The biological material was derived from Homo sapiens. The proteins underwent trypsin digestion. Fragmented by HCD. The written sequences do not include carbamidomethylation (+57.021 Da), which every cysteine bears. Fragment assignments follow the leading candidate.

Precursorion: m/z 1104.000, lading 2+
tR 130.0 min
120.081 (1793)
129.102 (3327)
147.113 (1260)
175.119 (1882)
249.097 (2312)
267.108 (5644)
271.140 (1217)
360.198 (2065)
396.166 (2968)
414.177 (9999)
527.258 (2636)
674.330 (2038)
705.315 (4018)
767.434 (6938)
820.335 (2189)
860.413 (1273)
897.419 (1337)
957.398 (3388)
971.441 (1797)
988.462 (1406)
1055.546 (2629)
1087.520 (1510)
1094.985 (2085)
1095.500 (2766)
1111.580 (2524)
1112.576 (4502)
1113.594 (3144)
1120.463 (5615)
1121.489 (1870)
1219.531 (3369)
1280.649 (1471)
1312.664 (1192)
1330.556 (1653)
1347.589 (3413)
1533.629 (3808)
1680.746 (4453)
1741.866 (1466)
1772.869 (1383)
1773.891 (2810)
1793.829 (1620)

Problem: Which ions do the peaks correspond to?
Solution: 120.081 [Imm-F], 175.119 [y1], 249.097 [b2-H2O], 267.108 [b2], 360.198 [y3], 396.166 [b3-H2O], 414.177 [b3], 527.258 [b4], 674.330 [b5], 705.315 [y6], 820.335 [y7], 860.413 [b6], 897.419 [y14++], 957.398 [y8], 971.441 [b7-NH3], 988.462 [b7], 1087.520 [b8], 1094.985 [precursor-H2O++], 1095.500 [precursor-NH3++], 1120.463 [y9], 1219.531 [y10], 1330.556 [y11-NH3], 1347.589 [y11], 1680.746 [y13], 1793.829 [y14]

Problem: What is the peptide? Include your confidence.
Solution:
- EHFIFWQVYHDSEEGQR (prob. 0.99)